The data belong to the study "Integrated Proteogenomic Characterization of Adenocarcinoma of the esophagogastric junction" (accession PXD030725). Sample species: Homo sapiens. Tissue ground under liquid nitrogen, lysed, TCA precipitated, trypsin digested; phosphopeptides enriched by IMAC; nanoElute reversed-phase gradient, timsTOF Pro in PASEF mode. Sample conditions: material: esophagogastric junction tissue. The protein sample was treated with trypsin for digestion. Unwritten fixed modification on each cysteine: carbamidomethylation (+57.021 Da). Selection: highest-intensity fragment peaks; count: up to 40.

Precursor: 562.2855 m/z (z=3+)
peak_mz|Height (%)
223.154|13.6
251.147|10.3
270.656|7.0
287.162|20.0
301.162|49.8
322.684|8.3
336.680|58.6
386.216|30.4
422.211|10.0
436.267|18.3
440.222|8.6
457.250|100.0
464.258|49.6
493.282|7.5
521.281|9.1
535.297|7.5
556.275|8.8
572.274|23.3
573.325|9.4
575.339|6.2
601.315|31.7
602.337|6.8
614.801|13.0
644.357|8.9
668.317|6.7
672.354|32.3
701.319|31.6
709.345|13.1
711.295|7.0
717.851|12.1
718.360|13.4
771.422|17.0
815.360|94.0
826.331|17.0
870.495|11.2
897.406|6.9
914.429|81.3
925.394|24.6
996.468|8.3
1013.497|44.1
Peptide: HIVNHAVVNEDPNAR (secure)
Modified residues: none; Precursor mass error: -5.6 ppm; Intensity explained: 86%; Bond coverage: 10 of 14; From protein: Kinesin-like protein KIF13B (KIF13B, Q9NQT8); Protein's organism: Homo sapiens; Precursor neutral mass: 1683.835 Da; Order taken from the database: H1-I2, P12-R15
Fragment matches: a2 223.154; b2 251.147; b5^2+ 301.162; b6^2+ 336.680; b7^2+ 386.216; int(VNHA) 422.211; a4 436.267; y4-NH3 440.222; y4 457.250; b4 464.258; precursor-H2O^3+ 556.275; y5 572.274; a5 573.325; b5 601.315; b11^2+ 614.801; a6 644.357; y12^2+ 668.317; b6 672.354; y6 701.319; y13-NH3^2+ 709.345; y13^2+ 717.851; b7 771.422; y7 815.360; b8 870.495; y8-NH3 897.406; y8 914.429; y9-NH3 996.468; y9 1013.497